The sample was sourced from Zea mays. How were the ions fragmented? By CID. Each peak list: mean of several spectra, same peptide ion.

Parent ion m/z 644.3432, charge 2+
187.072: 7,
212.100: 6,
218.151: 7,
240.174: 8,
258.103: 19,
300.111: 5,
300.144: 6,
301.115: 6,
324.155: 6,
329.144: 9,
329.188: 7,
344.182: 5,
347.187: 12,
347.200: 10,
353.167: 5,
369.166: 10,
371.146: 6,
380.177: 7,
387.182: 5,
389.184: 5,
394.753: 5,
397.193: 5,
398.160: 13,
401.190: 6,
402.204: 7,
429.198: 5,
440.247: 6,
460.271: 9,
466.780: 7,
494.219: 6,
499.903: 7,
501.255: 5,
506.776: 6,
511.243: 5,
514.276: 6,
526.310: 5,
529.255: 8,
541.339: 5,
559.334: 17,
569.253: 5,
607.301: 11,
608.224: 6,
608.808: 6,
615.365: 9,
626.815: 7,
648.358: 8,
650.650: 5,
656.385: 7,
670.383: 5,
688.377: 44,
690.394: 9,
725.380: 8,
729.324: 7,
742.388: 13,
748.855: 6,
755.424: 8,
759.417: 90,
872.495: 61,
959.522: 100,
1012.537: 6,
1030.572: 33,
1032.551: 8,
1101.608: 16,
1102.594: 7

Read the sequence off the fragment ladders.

The neutral mass is 1286.672 Da for the 2+ precursor at m/z 644.3432.

y ladder, starting at 19.018 for water plus a proton, read from the C-terminus:
y2 218.151: +199.133 = a gap consistent with A + K
y3 347.187: +129.036 = E
y4 460.271: +113.084 = L/I
y5 559.334: +99.063 = V
y6 688.377: +129.043 = E
y7 759.417: +71.040 = A
y8 872.495: +113.078 = L/I
y9 959.522: +87.027 = S
y10 1030.572: +71.050 = A
y11 1101.608: +71.036 = A
Difference between MH+ and the last y ion: 186.07 = a gap consistent with W, or A + D, or E + G

b ladder as read from the N-terminus, with a proton (1.007) as the base:
b? 187.072: +186.065 = a gap consistent with W, or A + D, or E + G
b? 258.103: +71.031 = A
b? 329.144: +71.041 = A
b? 529.255: +200.111 = a gap consistent with L/I + S, or T + V
b? 729.324: +200.069 = a gap consistent with A + E, or C + P

Putting the steps together: [186.065 Da]AASLAEVLE[199.133 Da]. This is not a full sequence. L is written for L/I.

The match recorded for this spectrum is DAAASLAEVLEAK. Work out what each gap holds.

186.065 Da is DA, whose residues add up to 186.064.
199.133 Da is AK, whose residues add up to 199.132.
Peptide mass: 1286.672 Da (calculated).

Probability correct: 99%
Peaks accounted for: [(959.522, "y9"), (759.417, "y7"), (872.495, "y8"), (688.377, "y6"), (1030.572, "y10"), (258.103, "b3"), (559.334, "y5"), (1101.608, "y11"), (742.388, "y7-NH3"), (398.160, "b5-H2O"), (347.187, "y3"), (460.271, "y4"), (329.144, "b4"), (529.255, "b6"), (218.151, "y2"), (1102.594, "y11 M+1"), (329.188, "y3-H2O"), (729.324, "b8"), (187.072, "b2"), (506.776, "y10-H2O²⁺"), (1012.537, "y10-H2O"), (501.255, "a6"), (511.243, "b6-H2O"), (670.383, "y6-H2O"), (541.339, "y5-H2O")]